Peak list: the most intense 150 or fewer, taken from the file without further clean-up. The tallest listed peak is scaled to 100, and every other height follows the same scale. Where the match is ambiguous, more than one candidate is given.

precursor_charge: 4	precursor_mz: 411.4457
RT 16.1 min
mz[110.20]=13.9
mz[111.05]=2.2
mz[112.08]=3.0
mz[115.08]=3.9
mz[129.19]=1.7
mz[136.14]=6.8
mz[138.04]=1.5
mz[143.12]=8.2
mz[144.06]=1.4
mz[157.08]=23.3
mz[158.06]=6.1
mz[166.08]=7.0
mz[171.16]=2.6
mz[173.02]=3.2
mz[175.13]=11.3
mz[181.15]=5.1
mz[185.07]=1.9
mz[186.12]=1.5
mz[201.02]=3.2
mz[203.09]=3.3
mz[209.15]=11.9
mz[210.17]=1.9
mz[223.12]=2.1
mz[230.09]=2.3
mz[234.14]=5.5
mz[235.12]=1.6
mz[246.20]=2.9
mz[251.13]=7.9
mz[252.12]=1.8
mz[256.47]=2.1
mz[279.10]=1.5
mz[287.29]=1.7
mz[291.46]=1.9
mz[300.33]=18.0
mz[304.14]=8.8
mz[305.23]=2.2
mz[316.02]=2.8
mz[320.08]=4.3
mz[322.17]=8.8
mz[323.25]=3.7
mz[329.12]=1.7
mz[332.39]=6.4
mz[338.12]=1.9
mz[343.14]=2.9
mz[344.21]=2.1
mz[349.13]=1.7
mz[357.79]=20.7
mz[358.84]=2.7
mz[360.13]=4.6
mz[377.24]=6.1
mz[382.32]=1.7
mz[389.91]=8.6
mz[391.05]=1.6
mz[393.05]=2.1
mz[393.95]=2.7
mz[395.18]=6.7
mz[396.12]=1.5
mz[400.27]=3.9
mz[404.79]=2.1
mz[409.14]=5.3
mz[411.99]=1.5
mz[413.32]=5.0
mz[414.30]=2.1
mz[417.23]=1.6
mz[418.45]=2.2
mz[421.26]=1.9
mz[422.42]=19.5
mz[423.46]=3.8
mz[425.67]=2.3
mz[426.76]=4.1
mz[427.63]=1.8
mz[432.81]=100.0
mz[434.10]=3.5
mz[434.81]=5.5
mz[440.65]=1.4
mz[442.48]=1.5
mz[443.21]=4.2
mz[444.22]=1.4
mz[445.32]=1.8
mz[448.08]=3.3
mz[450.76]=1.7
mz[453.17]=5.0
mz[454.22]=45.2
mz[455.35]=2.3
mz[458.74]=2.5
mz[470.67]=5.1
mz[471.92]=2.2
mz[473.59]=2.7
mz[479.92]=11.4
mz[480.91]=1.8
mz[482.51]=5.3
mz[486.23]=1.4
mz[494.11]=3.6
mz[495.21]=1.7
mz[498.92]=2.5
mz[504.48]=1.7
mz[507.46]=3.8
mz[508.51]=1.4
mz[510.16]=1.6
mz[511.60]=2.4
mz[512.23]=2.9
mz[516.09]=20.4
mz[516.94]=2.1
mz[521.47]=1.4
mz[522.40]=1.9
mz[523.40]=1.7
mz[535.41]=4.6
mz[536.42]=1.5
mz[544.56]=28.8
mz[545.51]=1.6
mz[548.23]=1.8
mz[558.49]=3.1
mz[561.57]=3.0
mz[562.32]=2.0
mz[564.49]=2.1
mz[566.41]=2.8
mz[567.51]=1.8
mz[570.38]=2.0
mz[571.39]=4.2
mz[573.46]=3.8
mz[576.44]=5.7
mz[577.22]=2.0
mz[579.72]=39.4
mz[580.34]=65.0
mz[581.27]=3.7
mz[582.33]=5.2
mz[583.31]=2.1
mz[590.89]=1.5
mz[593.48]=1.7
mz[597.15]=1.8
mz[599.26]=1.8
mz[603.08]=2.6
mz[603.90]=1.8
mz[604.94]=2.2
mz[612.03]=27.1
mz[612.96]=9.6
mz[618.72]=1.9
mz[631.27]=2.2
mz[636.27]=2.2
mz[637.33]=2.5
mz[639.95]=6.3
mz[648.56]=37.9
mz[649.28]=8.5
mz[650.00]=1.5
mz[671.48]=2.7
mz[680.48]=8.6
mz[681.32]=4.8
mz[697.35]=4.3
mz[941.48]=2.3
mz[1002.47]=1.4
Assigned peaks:
- y1 +R, 175.13
- y2 +A, 246.20
- y6++, 389.91
- y7++ +E, 454.22
- y10++ +AED, 612.03
- y11++ +H, 680.48
- b2 +VA, 171.16
- b8++, 432.81
- y1-H2O, 157.08
- a2, 143.12
- immonium H, 110.20
Likeliest peptide: VAIHAEDEDRM[+15.9949]NAR
Estimated confidence: 0.99
Calculated mass: 1641.7529 Da
Precursor error: +0.5 ppm
Explained intensity: 27%
Cleavages seen: 7 of 13
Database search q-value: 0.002
Precursor neutral mass: 1641.754 Da
Stretches of unproven order: V1-A2, A5-D7, D9-N12

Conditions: The study's record names Rhizobium sp. Leaf68 and Sphingomonas sp. Leaf257. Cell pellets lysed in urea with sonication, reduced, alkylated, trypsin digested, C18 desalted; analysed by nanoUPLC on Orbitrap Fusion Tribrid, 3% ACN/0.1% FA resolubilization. Protease used: trypsin. Fragmentation by HCD; spectra measured on Orbitrap Fusion. Fragment m/z values are accurate only to about 0.5.